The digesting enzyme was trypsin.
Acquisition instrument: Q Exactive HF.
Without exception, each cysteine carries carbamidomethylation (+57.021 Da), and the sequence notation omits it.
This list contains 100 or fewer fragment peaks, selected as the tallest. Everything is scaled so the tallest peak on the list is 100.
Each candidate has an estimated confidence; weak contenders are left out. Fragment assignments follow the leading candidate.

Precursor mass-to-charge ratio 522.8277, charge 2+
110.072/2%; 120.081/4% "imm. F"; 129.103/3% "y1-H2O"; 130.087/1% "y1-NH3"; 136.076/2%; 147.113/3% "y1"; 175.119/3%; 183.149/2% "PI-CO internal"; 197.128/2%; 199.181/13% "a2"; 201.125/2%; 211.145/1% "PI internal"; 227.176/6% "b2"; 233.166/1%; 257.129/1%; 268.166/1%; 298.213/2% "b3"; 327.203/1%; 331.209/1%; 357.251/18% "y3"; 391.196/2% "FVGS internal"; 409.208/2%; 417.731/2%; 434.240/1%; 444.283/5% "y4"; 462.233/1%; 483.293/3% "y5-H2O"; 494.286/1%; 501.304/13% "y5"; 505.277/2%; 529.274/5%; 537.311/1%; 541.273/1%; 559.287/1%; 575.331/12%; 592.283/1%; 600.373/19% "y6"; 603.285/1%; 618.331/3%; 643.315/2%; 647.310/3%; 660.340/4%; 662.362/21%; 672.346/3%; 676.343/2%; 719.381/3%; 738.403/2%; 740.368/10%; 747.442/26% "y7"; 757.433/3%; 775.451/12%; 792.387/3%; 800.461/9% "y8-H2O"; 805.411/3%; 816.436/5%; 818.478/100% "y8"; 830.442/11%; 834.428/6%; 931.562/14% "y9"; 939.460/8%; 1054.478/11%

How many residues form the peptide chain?
Residues: 10.

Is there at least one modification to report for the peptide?
Modifications to report: none.

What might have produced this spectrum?
IIAFVGSPIK 0.99

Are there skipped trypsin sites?
Zero missed sites.

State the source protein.
26S proteasome non-ATPase regulatory subunit 4,putative (BN1205_064440, B9PM09, Toxoplasma gondii), residues 110 to 119.